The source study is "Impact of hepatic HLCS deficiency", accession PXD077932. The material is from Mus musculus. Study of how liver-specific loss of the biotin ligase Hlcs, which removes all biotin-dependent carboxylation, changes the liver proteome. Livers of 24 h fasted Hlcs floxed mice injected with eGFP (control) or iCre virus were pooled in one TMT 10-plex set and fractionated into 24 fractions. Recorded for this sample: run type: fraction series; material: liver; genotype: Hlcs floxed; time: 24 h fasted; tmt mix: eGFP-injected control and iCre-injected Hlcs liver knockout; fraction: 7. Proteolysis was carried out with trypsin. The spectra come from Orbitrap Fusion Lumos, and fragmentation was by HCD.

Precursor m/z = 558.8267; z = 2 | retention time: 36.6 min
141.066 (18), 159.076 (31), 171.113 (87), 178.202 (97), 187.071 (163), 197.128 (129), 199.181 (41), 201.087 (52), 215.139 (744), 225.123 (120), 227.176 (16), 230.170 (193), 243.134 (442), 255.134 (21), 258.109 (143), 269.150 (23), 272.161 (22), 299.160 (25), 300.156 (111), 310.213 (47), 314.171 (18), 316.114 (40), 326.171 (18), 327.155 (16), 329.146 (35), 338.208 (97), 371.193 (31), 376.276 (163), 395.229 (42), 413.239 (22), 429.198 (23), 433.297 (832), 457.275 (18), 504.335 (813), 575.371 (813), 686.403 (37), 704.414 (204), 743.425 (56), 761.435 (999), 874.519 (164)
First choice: ELIGEAAGK[+229.1629]
Probability: 99%
Modified residues: a TMT 6/10/11-plex tag on K9; Formula: C46[13C]4H86N11[15N]O16; Theoretical neutral mass: 1115.6389 Da; Explained intensity: 93%; Precursor neutral mass: 1115.639 Da
Assignments:
m/z 761.435: y6
m/z 433.297: y2
m/z 504.335: y3
m/z 575.371: y4
m/z 215.139: a2
m/z 243.134: b2
m/z 704.414: y5
m/z 230.170: cleaved tag
m/z 874.519: y7
m/z 187.071: internal GE
m/z 376.276: y1
m/z 258.109: internal GEA
m/z 225.123: b2-H2O
m/z 300.156: internal IGE
m/z 338.208: b3-H2O
m/z 171.113: internal IG
m/z 743.425: y6-H2O
m/z 201.087: internal EA
m/z 395.229: b4-H2O
m/z 199.181: internal LI-CO
m/z 686.403: y5-H2O
m/z 329.146: internal GEAA
m/z 371.193: internal IGEA
m/z 159.076: internal GE-CO
m/z 413.239: b4
m/z 227.176: internal LI